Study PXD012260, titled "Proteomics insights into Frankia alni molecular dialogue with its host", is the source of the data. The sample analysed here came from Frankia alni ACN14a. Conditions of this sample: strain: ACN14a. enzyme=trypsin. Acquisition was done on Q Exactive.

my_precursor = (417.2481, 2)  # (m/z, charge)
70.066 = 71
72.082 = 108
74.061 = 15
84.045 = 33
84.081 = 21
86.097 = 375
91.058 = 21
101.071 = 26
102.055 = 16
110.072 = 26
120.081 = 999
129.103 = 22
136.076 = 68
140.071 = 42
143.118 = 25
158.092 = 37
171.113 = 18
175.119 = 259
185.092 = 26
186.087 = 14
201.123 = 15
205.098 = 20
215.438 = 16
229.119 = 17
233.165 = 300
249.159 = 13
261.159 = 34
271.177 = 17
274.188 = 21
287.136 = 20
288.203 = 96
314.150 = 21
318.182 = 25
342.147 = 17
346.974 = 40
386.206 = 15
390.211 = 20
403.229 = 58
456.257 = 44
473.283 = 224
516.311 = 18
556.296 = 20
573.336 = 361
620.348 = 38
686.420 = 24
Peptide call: FLGIVER (99%)
Formula: C39H64N10O10
Calculated monoisotopic mass: 832.4807 Da
Matched intensity: 74%
Bonds covered: 5 of 6
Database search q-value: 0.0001
Source protein: tRNA-2-methylthio-N(6)-dimethylallyladenosine synthase (miaB, Q0RDX2)
Position in protein: 284-290
Taxon: Frankia alni
Fragment ions: 120.081 = imm F; 86.097 = imm L/I; 573.336 = y5+; 233.165 = a2+; 175.119 = y1+; 72.082 = imm V; 403.229 = y3+; 158.092 = y1-NH3+; 261.159 = b2+; 84.045 = imm E-H2O; 318.182 = b3+; 143.118 = internal-LG-CO; 686.420 = y6+; 287.136 = y2-NH3+; 516.311 = y4+; 171.113 = internal-LG; 229.119 = internal-VE; 102.055 = imm E; 386.206 = y3-NH3+; 201.123 = internal-VE-CO